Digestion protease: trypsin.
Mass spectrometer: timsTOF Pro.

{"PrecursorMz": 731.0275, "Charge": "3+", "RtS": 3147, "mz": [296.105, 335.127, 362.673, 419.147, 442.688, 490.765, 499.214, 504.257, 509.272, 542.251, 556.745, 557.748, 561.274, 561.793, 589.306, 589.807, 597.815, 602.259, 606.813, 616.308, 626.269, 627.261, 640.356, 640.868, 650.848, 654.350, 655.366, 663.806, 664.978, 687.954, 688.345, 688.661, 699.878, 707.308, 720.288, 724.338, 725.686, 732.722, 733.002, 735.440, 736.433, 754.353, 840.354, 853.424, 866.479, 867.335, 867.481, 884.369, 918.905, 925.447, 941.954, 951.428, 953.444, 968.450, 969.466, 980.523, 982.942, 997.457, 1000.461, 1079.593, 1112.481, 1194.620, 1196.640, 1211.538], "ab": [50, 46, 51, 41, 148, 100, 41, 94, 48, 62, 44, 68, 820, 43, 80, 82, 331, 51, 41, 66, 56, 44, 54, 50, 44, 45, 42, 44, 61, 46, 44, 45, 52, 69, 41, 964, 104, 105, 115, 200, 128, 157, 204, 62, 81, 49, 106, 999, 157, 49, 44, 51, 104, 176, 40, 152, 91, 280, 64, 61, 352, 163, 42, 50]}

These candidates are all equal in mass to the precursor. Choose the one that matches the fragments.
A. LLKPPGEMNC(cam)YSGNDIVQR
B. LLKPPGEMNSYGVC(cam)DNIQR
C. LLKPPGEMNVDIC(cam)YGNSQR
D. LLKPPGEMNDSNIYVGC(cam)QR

LLKPPGEMNVDIC(cam)YGNSQR, candidate C. Totals of matched b and y ions: 8 for A, 7 for B, 19 for C and 7 for D.

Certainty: 0.99
Assigned peaks: 504.257 (y4); 561.274 (y5 +G); 724.338 (y6 +Y); 362.673 (y6²⁺); 884.369 (y7 +C(cam)); 442.688 (y7²⁺); 997.457 (y8 +I); 1112.481 (y9 +D); 556.745 (y9²⁺); 1211.538 (y10 +V); 918.905 (y16²⁺); 735.440 (b7); 866.479 (b8 +M); 980.523 (b9 +N); 490.765 (b9²⁺); 1079.593 (b10 +V); 1194.620 (b11 +D); 597.815 (b11²⁺); 654.350 (b12²⁺ +I); 707.308 (y6-NH3); 867.335 (y7-NH3); 589.306 (b11-NH3²⁺); 1000.461 (b18-NH3²⁺); 589.807 (b11-NH3²⁺ isotope)